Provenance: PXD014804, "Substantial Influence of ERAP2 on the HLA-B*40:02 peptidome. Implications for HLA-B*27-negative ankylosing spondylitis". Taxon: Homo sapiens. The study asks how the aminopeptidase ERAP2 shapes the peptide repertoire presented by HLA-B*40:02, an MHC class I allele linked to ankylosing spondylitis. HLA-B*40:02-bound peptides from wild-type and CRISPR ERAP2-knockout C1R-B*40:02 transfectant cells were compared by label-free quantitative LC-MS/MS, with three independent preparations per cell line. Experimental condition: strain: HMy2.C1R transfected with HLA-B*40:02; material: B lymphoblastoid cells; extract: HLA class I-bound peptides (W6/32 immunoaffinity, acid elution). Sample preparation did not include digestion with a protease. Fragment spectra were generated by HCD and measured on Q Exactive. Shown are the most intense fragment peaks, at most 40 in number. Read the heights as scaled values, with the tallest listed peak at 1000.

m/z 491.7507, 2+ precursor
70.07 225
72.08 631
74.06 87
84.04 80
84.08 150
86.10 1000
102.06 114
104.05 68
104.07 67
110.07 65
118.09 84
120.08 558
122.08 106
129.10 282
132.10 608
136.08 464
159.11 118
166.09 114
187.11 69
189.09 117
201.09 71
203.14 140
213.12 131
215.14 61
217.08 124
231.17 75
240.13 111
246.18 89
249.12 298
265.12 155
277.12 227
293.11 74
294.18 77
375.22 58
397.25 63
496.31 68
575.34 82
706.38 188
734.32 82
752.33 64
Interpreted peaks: 118.09 -> y1+ +V, 246.18 -> y2+ +K, 375.22 -> y3+ +E, 575.34 -> y5+ +TV, 706.38 -> y6+ +M, 277.12 -> b2+ +FE, 249.12 -> a2+, 72.08 -> imm(V), 74.06 -> imm(T), 84.04 -> imm(E-H2O), 84.08 -> imm(K-NH3), 102.06 -> imm(E), 104.05 -> imm(M), 120.08 -> imm(F)
Peptide matches:
#1 FEMTVEKV: confident, 99%
Mods: none
Chemical formula: C44H71N9O14S
Precursor error: +2.8 ppm
Bonds covered: 5 of 7
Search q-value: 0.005
Protein's organism: Homo sapiens
Measured neutral mass: 981.487 Da
Stretches of unproven order: F1-E2, T4-V5